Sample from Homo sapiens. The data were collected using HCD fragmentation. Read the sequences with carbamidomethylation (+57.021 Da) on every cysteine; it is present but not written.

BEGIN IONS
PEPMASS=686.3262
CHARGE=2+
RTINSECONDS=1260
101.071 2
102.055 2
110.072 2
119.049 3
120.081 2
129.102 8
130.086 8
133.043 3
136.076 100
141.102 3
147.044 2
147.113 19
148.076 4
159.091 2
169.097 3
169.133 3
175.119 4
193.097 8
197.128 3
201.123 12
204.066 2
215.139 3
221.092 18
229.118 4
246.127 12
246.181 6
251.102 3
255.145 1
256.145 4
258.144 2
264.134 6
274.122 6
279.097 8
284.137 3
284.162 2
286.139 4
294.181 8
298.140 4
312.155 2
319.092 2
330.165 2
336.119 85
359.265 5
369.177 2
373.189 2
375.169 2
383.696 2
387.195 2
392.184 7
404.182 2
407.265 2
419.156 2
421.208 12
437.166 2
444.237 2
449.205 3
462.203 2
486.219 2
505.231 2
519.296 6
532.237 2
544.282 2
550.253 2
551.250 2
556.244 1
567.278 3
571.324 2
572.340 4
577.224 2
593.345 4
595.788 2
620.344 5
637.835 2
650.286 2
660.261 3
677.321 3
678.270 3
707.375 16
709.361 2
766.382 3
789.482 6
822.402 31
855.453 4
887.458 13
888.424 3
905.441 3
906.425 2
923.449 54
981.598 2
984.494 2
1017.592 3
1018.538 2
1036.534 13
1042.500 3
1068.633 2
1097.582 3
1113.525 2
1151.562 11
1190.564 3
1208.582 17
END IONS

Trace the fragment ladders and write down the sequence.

Precursor m/z 686.3262, charge 2+, neutral mass 1370.638 Da.

For the y series, read from the C-terminus and start from water plus a proton (19.018):
y1 147.113: +128.095 = K
y2 246.181: +99.068 = V
y3 359.265: +113.084 = L/I
y4 519.296: +160.031 = C(+57.02)
y5 620.344: +101.048 = T
y6 707.375: +87.031 = S
y7 822.402: +115.027 = D
y8 923.449: +101.047 = T
y9 1036.534: +113.085 = L/I
y10 1151.562: +115.028 = D
y11 1208.582: +57.020 = G
Remaining mass between the last y ion and MH+: 163.06 = Y

b ions read from the N-terminal end; the starting point is a proton (1.007):
b2 221.092: +220.085 = a gap that fits G + Y (order open)
b3 336.119: +115.027 = D
b4 449.205: +113.086 = L/I
b5 550.253: +101.048 = T

The assignment is YGDLTDSTCLVK, and calculation gives its mass as 1370.639 Da. Caveat: nothing in these steps tells L from I.

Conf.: 99%
Identified fragments: 129.102 y1-H2O; 130.086 y1-NH3; 133.043 immonium C(cam); 136.076 immonium Y; 147.113 y1; 193.097 a2; 197.128 LT-H2O internal; 201.123 DL-CO internal; 215.139 LT internal; 221.092 b2; 229.118 DL internal; 246.127 CL-CO internal; 246.181 y2; 274.122 CL internal; 286.139 GDL internal; 312.155 DLT-H2O internal; 330.165 DLT internal; 336.119 b3; 359.265 y3; 373.189 CLV internal; 375.169 TCL internal; 421.208 a4; 449.205 b4; 462.203 STCL internal; 519.296 y4; 532.237 b5-H2O; 550.253 b5; 567.278 y10-H2O++; 595.788 y11-H2O++; 620.344 y5; 677.321 p-H2O++; 707.375 y6; 822.402 y7; 905.441 y8-H2O; 906.425 y8-NH3; 923.449 y8; 1036.534 y9; 1151.562 y10; 1190.564 y11-H2O; 1208.582 y11